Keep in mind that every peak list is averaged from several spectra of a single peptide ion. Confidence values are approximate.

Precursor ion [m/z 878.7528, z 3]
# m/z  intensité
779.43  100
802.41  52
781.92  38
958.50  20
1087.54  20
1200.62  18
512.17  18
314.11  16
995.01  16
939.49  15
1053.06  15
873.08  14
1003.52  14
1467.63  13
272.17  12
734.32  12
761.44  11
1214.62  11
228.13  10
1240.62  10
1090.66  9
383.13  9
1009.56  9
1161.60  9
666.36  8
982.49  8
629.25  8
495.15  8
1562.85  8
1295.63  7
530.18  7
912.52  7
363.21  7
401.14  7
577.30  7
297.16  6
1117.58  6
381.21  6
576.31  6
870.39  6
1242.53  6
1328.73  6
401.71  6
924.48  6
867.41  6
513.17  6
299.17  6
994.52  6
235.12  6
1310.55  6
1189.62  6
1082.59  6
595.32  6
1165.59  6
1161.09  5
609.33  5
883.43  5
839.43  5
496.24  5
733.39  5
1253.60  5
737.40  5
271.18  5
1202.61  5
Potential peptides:
1. KPDNWEIVGKPQS(fo)QEAYGC(cam)MLR [0.90]
Chemical formula: C114H176N32O36S2
Bonds covered: 5 of 21
Source protein: Glutamate/aspartate import solute-binding protein (gltI, P37902)
Protein positions: 218-239
Organism: Escherichia coli
Order not fixed by the main ion series: K1-I7, G9-K10, P11-Q12, S13-E15, A16-R22
Marked peaks:
271.18	y2-NH3
734.32	y12 2+
867.41	y15-H2O 2+
870.39	y7
873.08	precursor-NH3 3+
883.43	b7
982.49	b8
1242.53	y10
1467.63	y12

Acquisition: Sampled organism(s): Escherichia coli. The method of fragmentation was HCD.